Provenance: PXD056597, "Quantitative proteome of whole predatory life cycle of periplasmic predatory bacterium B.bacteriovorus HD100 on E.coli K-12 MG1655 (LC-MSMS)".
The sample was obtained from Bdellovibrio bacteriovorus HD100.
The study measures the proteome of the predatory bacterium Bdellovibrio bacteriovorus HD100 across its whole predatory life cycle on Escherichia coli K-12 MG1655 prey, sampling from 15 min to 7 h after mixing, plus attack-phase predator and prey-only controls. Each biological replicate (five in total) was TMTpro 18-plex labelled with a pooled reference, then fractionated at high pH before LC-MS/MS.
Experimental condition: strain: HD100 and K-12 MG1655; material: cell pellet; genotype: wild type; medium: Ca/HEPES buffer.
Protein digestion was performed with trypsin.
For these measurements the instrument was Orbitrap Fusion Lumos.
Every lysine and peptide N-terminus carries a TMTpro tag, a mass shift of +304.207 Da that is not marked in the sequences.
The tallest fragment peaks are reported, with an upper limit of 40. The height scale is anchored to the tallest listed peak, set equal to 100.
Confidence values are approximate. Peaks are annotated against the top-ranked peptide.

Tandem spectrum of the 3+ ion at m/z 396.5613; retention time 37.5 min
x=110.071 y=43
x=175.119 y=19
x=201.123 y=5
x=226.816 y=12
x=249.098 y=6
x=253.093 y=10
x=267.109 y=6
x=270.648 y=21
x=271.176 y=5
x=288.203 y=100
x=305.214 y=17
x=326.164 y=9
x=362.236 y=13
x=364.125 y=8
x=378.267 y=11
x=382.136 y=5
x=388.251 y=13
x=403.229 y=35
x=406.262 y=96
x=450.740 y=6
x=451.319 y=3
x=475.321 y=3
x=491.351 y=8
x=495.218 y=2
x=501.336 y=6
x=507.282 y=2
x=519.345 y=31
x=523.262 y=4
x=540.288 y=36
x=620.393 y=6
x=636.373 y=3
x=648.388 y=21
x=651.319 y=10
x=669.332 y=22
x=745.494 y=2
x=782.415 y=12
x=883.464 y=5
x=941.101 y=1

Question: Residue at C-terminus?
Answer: R, that is, arginine.

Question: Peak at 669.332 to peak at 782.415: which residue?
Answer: The residue matching the gap of 113.083 is leucine or isoleucine (L/I), residue mass 113.084.

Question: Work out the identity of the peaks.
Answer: y1 175.12, y2 288.20, y3 403.23, y4 540.29, y4++ 270.65, y5 669.33, y6 782.42, b1 406.26, b2 519.35, b3 648.39, b5++ 450.74, b6++ 507.28, y2-NH3 271.18, y4-NH3 523.26, y5-H2O 651.32, y5-H2O++ 326.16, b2-H2O 501.34, a1 378.27, a2 491.35, a3 620.39, internal-EH-H2O 249.10, internal-HD 253.09, internal-EH 267.11, internal-EHD-H2O 364.13, internal-EHD 382.14, internal-IEHD 495.22, imm. H 110.07, intact tag 305.21

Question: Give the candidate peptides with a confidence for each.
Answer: TIEHDLR
Estimated confidence: 99%

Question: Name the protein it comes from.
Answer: Prolyl oligopeptidase family protein (Bd3466, Q6MHS4), residues 67 to 73.

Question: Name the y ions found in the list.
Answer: y1, y2, y3, y4, y5 and y6.

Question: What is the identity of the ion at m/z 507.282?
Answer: What appears at m/z 507.282 is b6++, namely the first 6 residues (TIEHDL), charge 2+.